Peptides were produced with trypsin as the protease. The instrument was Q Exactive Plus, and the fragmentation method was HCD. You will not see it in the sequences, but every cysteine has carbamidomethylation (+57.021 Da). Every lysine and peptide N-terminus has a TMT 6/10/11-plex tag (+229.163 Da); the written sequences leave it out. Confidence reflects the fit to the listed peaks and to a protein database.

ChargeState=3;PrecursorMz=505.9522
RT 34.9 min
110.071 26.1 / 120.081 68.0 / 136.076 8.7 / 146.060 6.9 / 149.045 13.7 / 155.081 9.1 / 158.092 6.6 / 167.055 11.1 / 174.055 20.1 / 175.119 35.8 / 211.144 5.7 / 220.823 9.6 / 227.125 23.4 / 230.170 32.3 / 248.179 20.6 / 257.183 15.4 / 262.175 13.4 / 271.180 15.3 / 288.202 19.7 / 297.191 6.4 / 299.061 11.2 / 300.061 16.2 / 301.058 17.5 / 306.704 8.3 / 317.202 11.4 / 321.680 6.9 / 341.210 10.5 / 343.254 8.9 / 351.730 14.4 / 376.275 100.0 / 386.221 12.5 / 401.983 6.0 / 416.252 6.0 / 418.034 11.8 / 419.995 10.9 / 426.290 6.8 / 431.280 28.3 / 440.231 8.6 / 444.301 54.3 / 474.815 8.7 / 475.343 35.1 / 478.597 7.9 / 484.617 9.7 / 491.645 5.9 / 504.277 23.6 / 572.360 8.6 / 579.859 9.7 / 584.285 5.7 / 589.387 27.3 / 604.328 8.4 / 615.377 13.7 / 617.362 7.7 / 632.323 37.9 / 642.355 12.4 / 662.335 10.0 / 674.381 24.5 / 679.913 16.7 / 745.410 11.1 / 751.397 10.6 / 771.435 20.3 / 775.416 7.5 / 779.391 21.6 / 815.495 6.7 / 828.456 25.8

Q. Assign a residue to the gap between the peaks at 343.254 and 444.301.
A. Taking the difference yields 101.047, in agreement with threonine (T), residue mass 101.048.

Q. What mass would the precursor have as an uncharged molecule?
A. In daltons, 1514.835, from (m/z − 1.00728) × 3.

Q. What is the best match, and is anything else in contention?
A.
  LTPM[Oxidation]GPGISELR [98%]

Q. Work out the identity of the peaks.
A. y1-NH3+ = 158.09; y1+ = 175.12; cleaved tag = 230.17; y2+ = 288.20; b1+ = 343.25; y7++ = 386.22; b2-H2O+ = 426.29; b2+ = 444.30; precursor-CH4SO+++ = 484.62; y4+ = 504.28; y5+ = 617.36; y6+ = 674.38; b5+ = 745.41; y7+ = 771.44; y8+ = 828.46

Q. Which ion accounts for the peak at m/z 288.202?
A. mz=288.202; ion=y2+; description=the last 2 residues (LR), charge 1+

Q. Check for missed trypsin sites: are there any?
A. None were missed.

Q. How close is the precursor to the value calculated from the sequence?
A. Theory gives m/z 505.9516; the error is then +1.2 ppm.